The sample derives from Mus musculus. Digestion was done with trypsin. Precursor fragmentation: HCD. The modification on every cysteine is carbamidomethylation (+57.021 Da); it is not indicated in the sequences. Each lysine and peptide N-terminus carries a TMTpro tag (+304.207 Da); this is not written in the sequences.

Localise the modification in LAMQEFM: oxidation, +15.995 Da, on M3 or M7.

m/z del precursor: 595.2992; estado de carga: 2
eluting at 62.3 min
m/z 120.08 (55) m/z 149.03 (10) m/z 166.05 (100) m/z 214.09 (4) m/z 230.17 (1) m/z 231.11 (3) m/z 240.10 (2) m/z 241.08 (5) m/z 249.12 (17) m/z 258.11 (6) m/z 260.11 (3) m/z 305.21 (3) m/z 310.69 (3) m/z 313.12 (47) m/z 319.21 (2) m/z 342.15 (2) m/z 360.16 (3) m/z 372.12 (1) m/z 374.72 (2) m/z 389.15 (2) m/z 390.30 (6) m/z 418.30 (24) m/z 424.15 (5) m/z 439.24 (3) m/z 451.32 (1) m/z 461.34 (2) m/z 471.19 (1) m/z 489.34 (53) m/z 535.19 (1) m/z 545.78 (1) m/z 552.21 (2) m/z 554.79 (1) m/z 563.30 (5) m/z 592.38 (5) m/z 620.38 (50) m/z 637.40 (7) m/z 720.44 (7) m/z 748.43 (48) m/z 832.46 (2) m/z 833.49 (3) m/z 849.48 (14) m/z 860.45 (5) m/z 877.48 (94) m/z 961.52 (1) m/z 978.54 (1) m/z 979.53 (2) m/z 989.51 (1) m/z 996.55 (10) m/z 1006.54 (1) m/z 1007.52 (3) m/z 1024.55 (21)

LAMQEFM[Oxidation], with M7 as the site. y(1) at 166.05, b(3) at 620.38 and b(5) at 877.48 will fit M7 but will not fit M3.

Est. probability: 0.99
Identified fragments:
120.08	imm F
166.05	y(1)
240.10	int. QE-H2O
249.12	y(2)-CH4SO
258.11	int. QE
260.11	int. MQ
305.21	cleaved tag
313.12	y(2)
389.15	int. MQE
390.30	a(1)
418.30	b(1)
424.15	y(3)-H2O
461.34	a(2)
489.34	b(2)
552.21	y(4)-H2O
563.30	parent-CH4SO²⁺
592.38	a(3)
620.38	b(3)
720.44	a(4)
748.43	b(4)
849.48	a(5)
860.45	b(5)-NH3
877.48	b(5)
996.55	a(6)
1006.54	b(6)-H2O
1007.52	b(6)-NH3
1024.55	b(6)